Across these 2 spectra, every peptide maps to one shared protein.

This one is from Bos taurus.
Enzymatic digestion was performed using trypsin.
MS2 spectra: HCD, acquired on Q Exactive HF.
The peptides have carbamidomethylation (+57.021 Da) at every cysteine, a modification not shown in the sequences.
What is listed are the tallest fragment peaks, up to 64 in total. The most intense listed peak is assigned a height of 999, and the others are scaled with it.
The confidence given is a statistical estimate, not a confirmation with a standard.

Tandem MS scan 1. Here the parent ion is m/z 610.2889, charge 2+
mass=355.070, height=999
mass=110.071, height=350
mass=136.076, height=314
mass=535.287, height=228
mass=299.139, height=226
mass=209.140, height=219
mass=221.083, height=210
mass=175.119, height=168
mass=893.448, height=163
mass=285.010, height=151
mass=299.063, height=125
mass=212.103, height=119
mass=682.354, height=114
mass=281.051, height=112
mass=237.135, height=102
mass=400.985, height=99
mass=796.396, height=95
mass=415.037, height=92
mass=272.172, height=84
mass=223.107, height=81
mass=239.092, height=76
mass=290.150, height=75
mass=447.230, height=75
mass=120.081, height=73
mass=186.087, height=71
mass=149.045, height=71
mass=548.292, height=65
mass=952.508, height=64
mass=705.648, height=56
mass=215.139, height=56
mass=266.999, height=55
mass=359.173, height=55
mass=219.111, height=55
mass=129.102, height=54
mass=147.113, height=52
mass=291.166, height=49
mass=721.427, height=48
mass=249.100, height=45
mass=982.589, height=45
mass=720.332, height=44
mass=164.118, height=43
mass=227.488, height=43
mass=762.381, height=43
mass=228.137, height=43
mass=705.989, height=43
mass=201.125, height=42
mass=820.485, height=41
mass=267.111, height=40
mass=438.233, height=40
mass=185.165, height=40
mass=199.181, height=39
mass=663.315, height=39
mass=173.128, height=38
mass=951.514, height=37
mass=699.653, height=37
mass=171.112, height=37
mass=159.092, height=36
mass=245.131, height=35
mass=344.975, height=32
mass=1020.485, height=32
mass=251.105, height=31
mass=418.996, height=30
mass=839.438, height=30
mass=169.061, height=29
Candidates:
1. YYPNFPFSGK	0.99
Peak assignments: 120.081 (imm. F); 129.102 (y1-H2O+); 136.076 (imm. Y); 147.113 (y1+); 291.166 (y3+); 299.139 (a2+); 359.173 (int PNF); 438.233 (y4+); 447.230 (y8++); 535.287 (y5+); 682.354 (y6+); 796.396 (y7+); 893.448 (y8+)

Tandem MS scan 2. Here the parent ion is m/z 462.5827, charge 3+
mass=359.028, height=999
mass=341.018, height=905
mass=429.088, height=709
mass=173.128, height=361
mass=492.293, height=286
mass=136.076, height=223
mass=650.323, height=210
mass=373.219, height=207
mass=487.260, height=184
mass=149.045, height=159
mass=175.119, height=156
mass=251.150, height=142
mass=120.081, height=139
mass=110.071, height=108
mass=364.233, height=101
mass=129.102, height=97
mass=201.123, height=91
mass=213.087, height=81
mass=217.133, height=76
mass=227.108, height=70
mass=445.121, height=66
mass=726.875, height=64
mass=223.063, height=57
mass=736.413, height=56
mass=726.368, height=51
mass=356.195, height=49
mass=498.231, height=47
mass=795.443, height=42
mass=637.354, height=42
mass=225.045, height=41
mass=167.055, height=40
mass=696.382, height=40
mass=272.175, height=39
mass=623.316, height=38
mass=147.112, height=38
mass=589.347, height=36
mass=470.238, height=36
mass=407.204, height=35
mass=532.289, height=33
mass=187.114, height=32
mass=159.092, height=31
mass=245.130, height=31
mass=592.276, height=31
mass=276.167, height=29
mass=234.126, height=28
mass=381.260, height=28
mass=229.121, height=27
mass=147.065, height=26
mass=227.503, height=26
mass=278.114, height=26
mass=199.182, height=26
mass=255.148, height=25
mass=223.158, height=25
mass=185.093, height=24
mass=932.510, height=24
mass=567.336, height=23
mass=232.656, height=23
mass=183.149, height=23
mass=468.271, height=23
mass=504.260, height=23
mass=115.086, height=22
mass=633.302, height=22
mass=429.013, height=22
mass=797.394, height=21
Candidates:
1. LHLQPFYNPTR	0.99
Peak assignments: 110.071 (imm. H); 120.081 (imm. F); 136.076 (imm. Y); 175.119 (y1+); 187.114 (y3++); 223.158 (a2+); 251.150 (b2+); 276.167 (y2+); 356.195 (y3-NH3+); 364.233 (b3+); 373.219 (y3+); 470.238 (y4-NH3+); 487.260 (y4+); 492.293 (b4+); 589.347 (b5+); 633.302 (y5-NH3+); 650.323 (y5+); 736.413 (b6+); 797.394 (y6+)

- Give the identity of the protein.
  Alpha-2-macroglobulin like 1 (A2ML1, F1MB32).

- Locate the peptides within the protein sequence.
  YYPNFPFSGK (353-362), LHLQPFYNPTR (441-451).

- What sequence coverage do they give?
  Of the 1458 residues in the protein, the peptides cover 21, or 1%.